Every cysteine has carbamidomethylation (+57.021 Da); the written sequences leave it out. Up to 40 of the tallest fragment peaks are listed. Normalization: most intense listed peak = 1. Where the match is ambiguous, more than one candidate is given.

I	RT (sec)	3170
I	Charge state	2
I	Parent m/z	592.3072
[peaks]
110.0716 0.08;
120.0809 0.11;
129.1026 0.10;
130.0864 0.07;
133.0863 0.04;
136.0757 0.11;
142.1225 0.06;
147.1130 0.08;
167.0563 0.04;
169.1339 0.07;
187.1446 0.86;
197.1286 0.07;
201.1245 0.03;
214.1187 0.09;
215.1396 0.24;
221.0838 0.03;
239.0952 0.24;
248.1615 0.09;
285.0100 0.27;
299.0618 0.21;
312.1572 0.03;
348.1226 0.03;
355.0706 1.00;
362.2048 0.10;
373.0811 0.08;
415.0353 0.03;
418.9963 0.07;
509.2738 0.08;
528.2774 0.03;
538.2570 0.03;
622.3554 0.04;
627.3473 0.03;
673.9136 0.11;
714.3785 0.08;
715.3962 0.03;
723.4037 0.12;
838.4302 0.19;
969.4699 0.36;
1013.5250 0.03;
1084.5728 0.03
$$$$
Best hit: TLMDTLFNTK, probability 99%
PTMs: none
Molecular formula: C52H86N12O17S
Matched intensity: 47%
Order not fixed by the main ion series: T1-L2
Interpreted peaks:
147.1130  y1+ +K
248.1615  y2+ +T
362.2048  y3+ +N
509.2738  y4+ +F
622.3554  y5+ +L
723.4037  y6+ +T
838.4302  y7+ +D
969.4699  y8+ +M
215.1396  b2+ +TL
129.1026  y1-H2O+
130.0864  y1-NH3+
197.1286  b2-H2O+
187.1446  a2+
348.1226  internal MDT
120.0809  imm F

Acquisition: This one is from Homo sapiens. How were the ions fragmented? By HCD.